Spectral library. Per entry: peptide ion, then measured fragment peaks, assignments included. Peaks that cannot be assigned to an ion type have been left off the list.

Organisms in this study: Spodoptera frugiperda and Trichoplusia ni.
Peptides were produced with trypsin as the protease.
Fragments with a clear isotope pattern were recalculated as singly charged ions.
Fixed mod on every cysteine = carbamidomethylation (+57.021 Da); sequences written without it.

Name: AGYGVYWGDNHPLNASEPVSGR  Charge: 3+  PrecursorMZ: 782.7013
136.076 <32%> [immonium Y]
159.091 <2%> [immonium W]
175.119 <1%> [y1]
193.097 <1%> [GY-CO internal]
221.092 <5%> [GY internal]
224.115 <1%> [NH-CO internal]
232.141 <1%> [y2]
252.110 <2%> [NH internal]
278.113 <5%> [GYG internal]
292.131 <2%> [b3]
319.173 <3%> [y3]
320.162 <2%> [YGV internal]
321.156 <6%> [a4]
349.150 <14%> [b4]
377.181 <1%> [GYGV internal]
420.225 <13%> [a5]
424.159 <2%> [GDNH internal]
448.219 <3%> [b5]
515.294 <19%> [y5]
563.799 <2%> [y11²⁺]
731.373 <8%> [y7]
766.858 <4%> [y15-NH3²⁺]
802.410 <12%> [y8]
916.451 <13%> [y9]
999.491 <3%> [y18²⁺]
1027.986 <11%> [y19²⁺]
1029.529 <9%> [y10]
1108.574 <2%> [y11-H2O]
1109.552 <3%> [y11-NH3]
1126.586 <100%> [y11]
1263.658 <2%> [y12]
1377.678 <3%> [y13]
1549.736 <26%> [y15]
1718.785 <5%> [y16-NH3]
1735.819 <27%> [y16]
1881.864 <14%> [y17-NH3]
1898.878 <54%> [y17]
Estimated confidence: 99%